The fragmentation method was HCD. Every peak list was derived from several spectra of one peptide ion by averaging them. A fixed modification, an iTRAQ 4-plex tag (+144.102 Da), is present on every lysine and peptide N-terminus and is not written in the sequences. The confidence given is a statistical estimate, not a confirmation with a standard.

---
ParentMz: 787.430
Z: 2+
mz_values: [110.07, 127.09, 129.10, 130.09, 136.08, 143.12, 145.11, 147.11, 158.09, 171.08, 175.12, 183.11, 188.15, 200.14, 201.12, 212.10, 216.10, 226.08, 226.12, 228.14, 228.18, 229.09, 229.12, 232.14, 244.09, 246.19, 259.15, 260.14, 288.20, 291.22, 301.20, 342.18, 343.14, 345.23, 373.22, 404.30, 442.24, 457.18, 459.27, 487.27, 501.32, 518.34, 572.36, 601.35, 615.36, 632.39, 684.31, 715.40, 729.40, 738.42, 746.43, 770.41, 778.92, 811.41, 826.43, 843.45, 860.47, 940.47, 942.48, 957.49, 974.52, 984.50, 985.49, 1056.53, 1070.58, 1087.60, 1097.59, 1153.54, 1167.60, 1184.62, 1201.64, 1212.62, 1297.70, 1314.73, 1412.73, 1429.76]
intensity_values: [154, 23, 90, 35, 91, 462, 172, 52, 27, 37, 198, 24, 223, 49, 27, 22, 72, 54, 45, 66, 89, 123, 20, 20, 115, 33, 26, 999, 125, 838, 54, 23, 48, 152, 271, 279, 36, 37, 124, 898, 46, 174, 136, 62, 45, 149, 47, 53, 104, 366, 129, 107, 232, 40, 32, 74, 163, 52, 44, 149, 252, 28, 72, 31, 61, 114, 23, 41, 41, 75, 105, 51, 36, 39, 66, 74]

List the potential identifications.
DINLNNNNNIK [99%]

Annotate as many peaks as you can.
291.22: y1; 404.30: y2; 518.34: y3; 632.39: y4; 746.43: y5; 860.47: y6; 974.52: y7; 1087.60: y8; 1201.64: y9; 1314.73: y10; 260.14: b1; 373.22: b2; 487.27: b3; 942.48: b7; 1056.53: b8; 501.32: y3-NH3; 615.36: y4-NH3; 729.40: y5-NH3; 843.45: y6-NH3; 957.49: y7-NH3; 1070.58: y8-NH3; 1184.62: y9-NH3; 1297.70: y10-NH3; 811.41: b6-NH3; 1153.54: b9-NH3; 232.14: a1; 345.23: a2; 459.27: a3; 778.92: precursor-NH3²⁺; 200.14: int IN-CO; 228.14: int IN; 229.09: int NN; 342.18: int NLN; 343.14: int NNN; 457.18: int NNNN; 145.11: cleaved tag